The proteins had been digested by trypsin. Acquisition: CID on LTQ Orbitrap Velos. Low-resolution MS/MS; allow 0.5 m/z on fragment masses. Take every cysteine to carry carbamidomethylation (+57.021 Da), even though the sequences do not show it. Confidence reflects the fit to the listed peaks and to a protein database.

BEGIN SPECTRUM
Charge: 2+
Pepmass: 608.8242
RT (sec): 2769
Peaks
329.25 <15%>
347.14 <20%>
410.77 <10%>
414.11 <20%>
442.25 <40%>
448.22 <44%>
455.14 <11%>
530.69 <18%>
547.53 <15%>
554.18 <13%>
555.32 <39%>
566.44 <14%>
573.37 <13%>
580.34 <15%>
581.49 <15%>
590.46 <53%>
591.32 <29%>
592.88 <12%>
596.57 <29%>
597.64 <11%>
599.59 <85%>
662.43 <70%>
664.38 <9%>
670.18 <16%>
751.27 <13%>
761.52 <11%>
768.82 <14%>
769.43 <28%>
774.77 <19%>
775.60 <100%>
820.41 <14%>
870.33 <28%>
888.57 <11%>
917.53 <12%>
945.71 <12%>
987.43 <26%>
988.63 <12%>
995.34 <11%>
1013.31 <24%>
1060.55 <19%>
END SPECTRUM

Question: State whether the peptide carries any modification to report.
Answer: Yes, namely methylation on E10.

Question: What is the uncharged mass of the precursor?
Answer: 1215.634 Da = 2 × (m/z − 1.00728).

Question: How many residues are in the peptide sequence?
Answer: Length: 12 residues.

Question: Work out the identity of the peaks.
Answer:
y3	347.14
y4	448.22
y5	547.53
y6	662.43
y7	775.60
y8	888.57
y9	945.71
y10	1060.55
y10(2+)	530.69
y11(2+)	580.34
b5	442.25
b6	555.32
b7	670.18
b8	769.43
b9	870.33
b8-H2O	751.27
a5	414.11
b4 or y3-H2O	329.25
precursor-H2O(2+)	599.59

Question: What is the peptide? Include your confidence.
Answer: GVDGLLDVTE[Methyl]GK (strong)

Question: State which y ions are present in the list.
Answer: y3, y4, y5, y6, y7, y8, y9, y10 and y11.

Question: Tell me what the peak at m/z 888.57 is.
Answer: m/z 888.57 is identified as y8, representing the last 8 residues (LLDVTEGK), charge 1+.

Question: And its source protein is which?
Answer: Metal resistance protein YCF1 (BN1708_004429, A0A0G4M121), residues 425 to 436 (other genes whose proteins hold it: 2).

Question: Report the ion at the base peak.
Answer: You are looking at y7 at m/z 775.60, which corresponds to the last 7 residues (LDVTEGK), charge 1+.